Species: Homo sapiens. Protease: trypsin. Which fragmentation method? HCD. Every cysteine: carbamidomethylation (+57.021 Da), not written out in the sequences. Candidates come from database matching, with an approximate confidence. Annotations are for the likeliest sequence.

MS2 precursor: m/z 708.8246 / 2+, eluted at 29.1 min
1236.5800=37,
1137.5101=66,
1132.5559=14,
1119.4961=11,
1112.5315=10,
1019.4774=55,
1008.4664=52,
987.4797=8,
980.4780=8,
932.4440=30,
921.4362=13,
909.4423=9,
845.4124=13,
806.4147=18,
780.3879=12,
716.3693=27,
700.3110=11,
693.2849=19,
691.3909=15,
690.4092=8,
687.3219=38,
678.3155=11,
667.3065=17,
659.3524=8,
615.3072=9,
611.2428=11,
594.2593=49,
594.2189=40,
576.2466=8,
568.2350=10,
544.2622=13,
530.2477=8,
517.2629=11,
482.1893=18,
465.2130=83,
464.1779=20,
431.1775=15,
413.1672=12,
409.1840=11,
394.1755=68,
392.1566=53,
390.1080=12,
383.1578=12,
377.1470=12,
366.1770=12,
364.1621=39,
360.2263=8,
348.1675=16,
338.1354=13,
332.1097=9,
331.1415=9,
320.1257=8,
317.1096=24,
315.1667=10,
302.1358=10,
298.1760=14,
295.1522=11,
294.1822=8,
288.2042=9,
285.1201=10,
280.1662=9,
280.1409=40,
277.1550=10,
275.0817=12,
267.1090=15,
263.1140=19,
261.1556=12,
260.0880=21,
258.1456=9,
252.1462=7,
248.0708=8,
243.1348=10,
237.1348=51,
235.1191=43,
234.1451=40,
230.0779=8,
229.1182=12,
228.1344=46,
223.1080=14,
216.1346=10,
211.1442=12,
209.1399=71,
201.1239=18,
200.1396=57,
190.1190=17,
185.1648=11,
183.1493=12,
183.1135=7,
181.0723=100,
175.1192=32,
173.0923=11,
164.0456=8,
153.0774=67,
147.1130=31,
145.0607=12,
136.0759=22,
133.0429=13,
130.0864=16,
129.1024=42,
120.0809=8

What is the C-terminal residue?
K = lysine.

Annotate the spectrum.
147.1130 [y1]; 234.1451 [y2]; 394.1755 [y3]; 465.2130 [y4]; 594.2593 [y5]; 806.4147 [y7]; 921.4362 [y8]; 1008.4664 [y9]; 1137.5101 [y10]; 1236.5800 [y11]; 181.0723 [b1]; 280.1409 [b2]; 409.1840 [b3]; 611.2428 [b5]; 129.1024 [y1-H2O]; 130.0864 [y1-NH3]; 216.1346 [y2-H2O]; 377.1470 [y3-NH3]; 576.2466 [y5-H2O]; 1119.4961 [y10-H2O]; 153.0774 [a1]; 252.1462 [a2]; 700.3110 [p-NH3++]; 302.1358 [int SDV]; 332.1097 [int ESD]; 431.1775 [int VESD]; 133.0429 [imm C(cam)]

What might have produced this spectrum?
#1 [Carbamyl]-HVESDVLEACSK: 99%

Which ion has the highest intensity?
The peak at m/z 181.0723 is b1: the first residue (H), charge 1+.